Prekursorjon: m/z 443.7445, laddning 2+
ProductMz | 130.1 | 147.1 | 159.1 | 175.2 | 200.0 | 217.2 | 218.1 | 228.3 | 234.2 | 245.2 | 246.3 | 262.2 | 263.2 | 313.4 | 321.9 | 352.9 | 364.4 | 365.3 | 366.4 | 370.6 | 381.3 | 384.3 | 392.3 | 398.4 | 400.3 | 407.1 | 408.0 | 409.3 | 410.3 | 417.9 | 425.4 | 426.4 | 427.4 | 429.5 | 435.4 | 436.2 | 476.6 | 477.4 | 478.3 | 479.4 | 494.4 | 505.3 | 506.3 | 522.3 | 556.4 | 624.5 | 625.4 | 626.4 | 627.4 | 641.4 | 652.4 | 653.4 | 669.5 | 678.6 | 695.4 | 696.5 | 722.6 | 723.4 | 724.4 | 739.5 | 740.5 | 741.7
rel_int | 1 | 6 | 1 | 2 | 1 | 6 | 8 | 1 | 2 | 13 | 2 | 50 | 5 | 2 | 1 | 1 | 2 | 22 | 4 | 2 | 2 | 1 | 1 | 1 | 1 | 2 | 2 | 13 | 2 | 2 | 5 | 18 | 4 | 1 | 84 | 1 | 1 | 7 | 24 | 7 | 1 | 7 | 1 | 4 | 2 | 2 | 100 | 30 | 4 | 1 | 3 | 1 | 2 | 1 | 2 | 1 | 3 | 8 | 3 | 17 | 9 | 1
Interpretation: FNFIFAK, near certain
Modifications: none
Chemical formula: C46H63N9O9
Theoretical neutral mass: 885.4749 Da
Precursor error: -0.5 ppm
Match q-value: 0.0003
Fragment assignments:
  147.1 y1
  218.1 y2
  245.2 b2-NH3
  262.2 b2
  365.3 y3
  366.4 y3 isotope
  409.3 b3
  410.3 b3 isotope
  478.3 y4
  479.4 y4 isotope
  505.3 b4-NH3
  506.3 b4-NH3 isotope
  522.3 b4
  625.4 y5
  626.4 y5 isotope
  652.4 b5-NH3
  653.4 b5-NH3 isotope
  669.5 b5
  723.4 b6-NH3
  724.4 b6-NH3 isotope
  739.5 y6

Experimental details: Species listed for the study: Bathymodiolus thermophilus and Bathymodiolus azoricus. Experimental condition: material: gill tissue. Digested with trypsin. Expect fragment mass errors of up to 0.5 m/z.